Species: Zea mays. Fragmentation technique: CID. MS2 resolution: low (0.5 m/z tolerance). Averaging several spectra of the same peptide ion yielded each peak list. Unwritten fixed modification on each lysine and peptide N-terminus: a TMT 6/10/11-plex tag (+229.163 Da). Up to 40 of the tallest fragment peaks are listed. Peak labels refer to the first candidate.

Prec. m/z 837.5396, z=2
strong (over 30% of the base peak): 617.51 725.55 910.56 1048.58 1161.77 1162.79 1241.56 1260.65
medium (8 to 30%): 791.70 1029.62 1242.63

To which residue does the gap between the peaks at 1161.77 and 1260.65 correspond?
The gap is 98.88, which matches valine (V), residue mass 99.07.

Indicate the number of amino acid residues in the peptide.
Residue count: 12.

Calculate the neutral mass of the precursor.
Result 1673.065 Da; calc: (m/z − 1.00728) × 2.

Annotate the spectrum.
y(4) (617.51), y(8) (1048.58), y(9) (1161.77), y(10) (1260.65), b(5) (725.55), b(7) (910.56), b(10) (1241.56), a(8) (1029.62), y(9)+i (1162.79), b(10)+i (1242.63)

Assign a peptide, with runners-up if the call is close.
ALVLVQGFLAGK (99%)